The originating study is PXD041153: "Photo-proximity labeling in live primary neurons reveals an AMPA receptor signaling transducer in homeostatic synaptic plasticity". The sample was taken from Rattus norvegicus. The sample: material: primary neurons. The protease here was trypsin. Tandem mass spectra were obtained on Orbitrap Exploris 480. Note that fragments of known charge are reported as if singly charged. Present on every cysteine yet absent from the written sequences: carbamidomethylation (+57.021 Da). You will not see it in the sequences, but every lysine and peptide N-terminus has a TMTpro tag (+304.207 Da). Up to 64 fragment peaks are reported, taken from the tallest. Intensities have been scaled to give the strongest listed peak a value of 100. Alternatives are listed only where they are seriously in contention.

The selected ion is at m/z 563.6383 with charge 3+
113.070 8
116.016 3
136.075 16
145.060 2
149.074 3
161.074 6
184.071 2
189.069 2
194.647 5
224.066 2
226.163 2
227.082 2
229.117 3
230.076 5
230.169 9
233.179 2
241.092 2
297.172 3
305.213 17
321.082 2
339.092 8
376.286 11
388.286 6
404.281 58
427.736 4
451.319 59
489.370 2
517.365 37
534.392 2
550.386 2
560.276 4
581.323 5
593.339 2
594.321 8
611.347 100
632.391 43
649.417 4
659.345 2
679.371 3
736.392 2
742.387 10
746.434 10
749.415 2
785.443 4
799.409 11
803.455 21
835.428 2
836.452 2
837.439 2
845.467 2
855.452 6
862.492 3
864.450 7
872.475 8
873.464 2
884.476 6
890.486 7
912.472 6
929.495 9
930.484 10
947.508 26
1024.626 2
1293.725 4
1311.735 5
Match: VIDNGSGMCK [confident]
Chemical formula: C58[13C]14H123N15[15N]4O22S2; Monoisotopic mass: 1687.8883 Da; Error: +2.8 ppm; Cleavages seen: 9 of 9; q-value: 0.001; Observed mass: 1687.893 Da; Peptide ends: one end was not made by the enzyme; Order not shown by the fragments: none
Peak labels: y2 (611.35) | y1 (451.32) | b1 (404.28) | b3 (632.39) | b2 (517.37) | b7 (947.51) | b5 (803.46) | cleaved tag (305.21) | a1 (376.29) | y4 (799.41) | y3 (742.39) | b4 (746.43) | b7-NH3 (930.48) | b7-H2O (929.50) | y2-NH3 (594.32) | b6-H2O (872.48) | b6 (890.49) | int. GM-CO (161.07) | int. DN (230.08) | b5-H2O (785.44) | a6 (862.49) | int. ID (229.12) | y1²⁺ (226.16) | int. GS (145.06) | b6-NH3 (873.46) | a2 (489.37) | int. GM (189.07) | y2-H2O (593.34)